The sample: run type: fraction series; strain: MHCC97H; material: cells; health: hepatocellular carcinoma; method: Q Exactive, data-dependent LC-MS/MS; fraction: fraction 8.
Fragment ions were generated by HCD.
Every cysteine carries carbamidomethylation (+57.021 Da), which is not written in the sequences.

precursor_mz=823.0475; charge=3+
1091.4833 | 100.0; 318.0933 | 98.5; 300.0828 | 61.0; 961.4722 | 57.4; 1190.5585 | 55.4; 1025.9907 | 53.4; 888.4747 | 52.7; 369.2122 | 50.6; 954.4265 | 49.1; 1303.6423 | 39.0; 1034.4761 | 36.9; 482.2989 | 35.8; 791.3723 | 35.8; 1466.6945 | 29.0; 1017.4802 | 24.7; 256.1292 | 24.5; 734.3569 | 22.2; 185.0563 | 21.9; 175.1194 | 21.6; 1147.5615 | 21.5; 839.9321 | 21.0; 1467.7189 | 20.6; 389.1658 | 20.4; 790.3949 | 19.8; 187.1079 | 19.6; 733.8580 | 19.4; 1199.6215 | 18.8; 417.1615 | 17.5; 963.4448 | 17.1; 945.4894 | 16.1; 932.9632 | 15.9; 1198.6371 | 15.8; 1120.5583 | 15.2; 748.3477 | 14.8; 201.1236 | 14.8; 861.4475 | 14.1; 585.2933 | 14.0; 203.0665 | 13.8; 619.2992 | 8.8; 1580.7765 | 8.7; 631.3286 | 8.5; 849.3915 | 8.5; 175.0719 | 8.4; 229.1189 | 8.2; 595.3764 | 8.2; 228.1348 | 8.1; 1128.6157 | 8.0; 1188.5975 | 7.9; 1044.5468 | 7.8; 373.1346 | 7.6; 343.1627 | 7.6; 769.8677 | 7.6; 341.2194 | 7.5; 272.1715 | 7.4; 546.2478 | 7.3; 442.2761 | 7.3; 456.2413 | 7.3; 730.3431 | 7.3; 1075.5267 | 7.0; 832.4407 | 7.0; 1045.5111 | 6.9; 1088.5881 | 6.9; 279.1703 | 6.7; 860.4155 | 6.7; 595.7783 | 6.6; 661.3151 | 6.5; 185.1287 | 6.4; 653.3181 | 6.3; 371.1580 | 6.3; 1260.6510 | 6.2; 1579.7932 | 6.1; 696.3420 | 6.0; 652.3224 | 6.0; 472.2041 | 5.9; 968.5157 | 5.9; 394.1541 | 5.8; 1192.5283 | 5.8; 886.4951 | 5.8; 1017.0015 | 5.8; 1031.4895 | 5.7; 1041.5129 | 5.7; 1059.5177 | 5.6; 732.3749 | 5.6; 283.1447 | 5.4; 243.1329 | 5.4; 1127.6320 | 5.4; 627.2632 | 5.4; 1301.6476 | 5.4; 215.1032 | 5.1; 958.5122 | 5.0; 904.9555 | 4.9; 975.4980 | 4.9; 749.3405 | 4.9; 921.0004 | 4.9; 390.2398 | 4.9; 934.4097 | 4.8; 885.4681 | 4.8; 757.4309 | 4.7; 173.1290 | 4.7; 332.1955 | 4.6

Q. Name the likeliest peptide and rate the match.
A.
  DSDVEGGEVLYLVHYCGWNVR (confident, 99%)

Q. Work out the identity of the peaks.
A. {"175.0719": "a2", "175.1194": "y1", "185.0563": "b2-18", "187.1079": "internal DV-28", "201.1236": "internal VE-28", "203.0665": "b2", "215.1032": "internal DV", "229.1189": "internal VE", "300.0828": "b3-18", "318.0933": "b3", "343.1627": "internal VEGG", "373.1346": "internal EGGE", "389.1658": "a4", "390.2398": "internal LYL", "417.1615": "b4", "546.2478": "y8(2+)", "595.7783": "y9(2+)", "631.3286": "y5", "652.3224": "y10(2+)", "733.8580": "y11(2+)", "734.3569": "y11(2+) isotope", "748.3477": "b14-18(2+)", "790.3949": "y12(2+)", "791.3723": "y6", "839.9321": "y13(2+)", "932.9632": "y15(2+)", "954.4265": "y7", "961.4722": "y16(2+)", "1017.0015": "y17-18(2+)", "1017.4802": "y17-17(2+)", "1025.9907": "y17(2+)", "1075.5267": "y18(2+)", "1091.4833": "y8", "1190.5585": "y9", "1303.6423": "y10", "1466.6945": "y11", "1579.7932": "y12"}